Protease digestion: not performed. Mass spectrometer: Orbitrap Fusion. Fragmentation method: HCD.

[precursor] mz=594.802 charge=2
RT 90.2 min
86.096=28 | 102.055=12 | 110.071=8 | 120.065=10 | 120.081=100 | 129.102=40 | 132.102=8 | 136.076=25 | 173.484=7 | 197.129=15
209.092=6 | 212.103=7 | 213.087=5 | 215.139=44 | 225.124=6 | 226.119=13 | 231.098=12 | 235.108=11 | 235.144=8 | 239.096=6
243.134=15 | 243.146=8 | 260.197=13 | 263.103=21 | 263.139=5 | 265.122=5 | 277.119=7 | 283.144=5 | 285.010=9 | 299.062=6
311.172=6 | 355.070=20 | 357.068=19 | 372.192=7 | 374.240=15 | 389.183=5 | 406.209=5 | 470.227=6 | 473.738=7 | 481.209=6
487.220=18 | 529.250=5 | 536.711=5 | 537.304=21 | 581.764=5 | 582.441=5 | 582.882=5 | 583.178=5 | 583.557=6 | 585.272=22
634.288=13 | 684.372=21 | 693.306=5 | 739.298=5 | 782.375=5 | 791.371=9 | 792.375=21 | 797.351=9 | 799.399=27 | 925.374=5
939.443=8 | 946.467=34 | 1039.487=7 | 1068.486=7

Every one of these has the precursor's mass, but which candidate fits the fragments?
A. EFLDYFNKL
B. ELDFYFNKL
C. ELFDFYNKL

C

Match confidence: 99%
Interpreted peaks: immonium L/I 86.096 | a1 102.055 | immonium F 120.081 | y1 132.102 | immonium Y 136.076 | a2 215.139 | b2-H2O 225.124 | int(FD-CO) 235.108 | b2 243.134 | int(NK) 243.146 | y2 260.197 | int(FD) 263.103 | b3-H2O 372.192 | y3 374.240 | int(YNK) 406.209 | y7(2+) 473.738 | b4-H2O 487.220 | b8(2+) 529.250 | y4 537.304 | b5-H2O 634.288 | y5 684.372 | y6-NH3 782.375 | b6-H2O 797.351 | y6 799.399 | y7 946.467 | b8-H2O 1039.487